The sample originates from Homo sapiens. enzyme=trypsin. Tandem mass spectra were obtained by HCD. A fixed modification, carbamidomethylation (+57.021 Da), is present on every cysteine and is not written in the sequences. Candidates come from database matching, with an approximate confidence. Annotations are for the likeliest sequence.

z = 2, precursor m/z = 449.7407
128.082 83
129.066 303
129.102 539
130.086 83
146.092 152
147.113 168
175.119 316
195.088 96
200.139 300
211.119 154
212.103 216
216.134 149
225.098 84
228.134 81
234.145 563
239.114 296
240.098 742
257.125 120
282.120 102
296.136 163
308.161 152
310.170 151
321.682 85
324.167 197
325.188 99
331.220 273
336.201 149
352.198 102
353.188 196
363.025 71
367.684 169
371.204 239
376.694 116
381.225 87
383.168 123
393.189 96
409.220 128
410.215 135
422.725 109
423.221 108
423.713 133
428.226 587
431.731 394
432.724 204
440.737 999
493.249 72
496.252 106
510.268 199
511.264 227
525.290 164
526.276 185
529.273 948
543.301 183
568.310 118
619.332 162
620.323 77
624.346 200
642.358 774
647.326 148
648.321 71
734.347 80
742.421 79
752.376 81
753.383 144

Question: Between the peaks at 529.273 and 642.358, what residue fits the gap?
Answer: The distance between the peaks is 113.085, which fits the residue mass of leucine or isoleucine (L/I), 113.084.

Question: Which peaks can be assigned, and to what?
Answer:
147.113,y1
234.145,y2
371.204,y3
428.226,y4
529.273,y5
642.358,y6
321.682,y6^2
257.125,b2
752.376,b7
129.102,y1-H2O
130.086,y1-NH3
216.134,y2-H2O
410.215,y4-H2O
511.264,y5-H2O
624.346,y6-H2O
753.383,y7-NH3
239.114,b2-H2O
240.098,b2-NH3
352.198,b3-H2O
510.268,b5-H2O
647.326,b6-H2O
324.167,b6-H2O^2
367.684,b7-H2O^2
440.737,prec-H2O^2
195.088,int GH
225.098,int HS
282.120,int GHS
296.136,int TGH
383.168,int TGHS
409.220,int LTGH

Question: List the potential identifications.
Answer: QQLTGHSK (almost certain)

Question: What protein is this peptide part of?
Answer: Talin-1 (TLN1, Q9Y490), residues 2267 to 2274.

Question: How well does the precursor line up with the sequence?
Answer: With a calculated m/z of 449.7407, the error comes to 0.0 ppm.

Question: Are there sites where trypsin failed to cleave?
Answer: Missed cleavages: none.

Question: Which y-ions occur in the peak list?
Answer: y1, y2, y3, y4, y5 and y6.